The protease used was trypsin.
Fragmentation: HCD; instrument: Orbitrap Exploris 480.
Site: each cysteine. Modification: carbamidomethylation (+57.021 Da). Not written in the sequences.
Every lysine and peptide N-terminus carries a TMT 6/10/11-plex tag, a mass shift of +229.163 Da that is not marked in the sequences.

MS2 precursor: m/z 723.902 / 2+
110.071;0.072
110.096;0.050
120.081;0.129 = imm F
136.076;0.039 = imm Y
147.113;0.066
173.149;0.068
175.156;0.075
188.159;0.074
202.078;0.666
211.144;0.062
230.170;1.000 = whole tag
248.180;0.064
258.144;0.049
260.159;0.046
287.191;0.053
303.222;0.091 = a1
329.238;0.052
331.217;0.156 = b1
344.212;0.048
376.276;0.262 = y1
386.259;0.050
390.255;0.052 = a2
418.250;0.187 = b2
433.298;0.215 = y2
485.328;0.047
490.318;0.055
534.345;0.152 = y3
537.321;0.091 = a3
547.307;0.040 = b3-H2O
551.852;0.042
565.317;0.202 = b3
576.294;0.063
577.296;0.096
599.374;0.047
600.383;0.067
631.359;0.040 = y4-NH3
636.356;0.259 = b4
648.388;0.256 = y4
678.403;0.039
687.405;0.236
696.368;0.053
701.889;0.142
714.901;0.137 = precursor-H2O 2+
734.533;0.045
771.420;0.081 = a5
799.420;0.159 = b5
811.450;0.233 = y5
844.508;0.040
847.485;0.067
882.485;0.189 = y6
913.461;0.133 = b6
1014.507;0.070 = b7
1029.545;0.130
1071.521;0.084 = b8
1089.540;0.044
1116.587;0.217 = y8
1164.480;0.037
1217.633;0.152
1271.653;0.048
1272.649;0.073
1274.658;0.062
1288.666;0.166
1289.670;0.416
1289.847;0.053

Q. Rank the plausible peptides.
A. TSFAYNTGK
Probability: 99%
Close rivals: -

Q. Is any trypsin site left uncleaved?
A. No.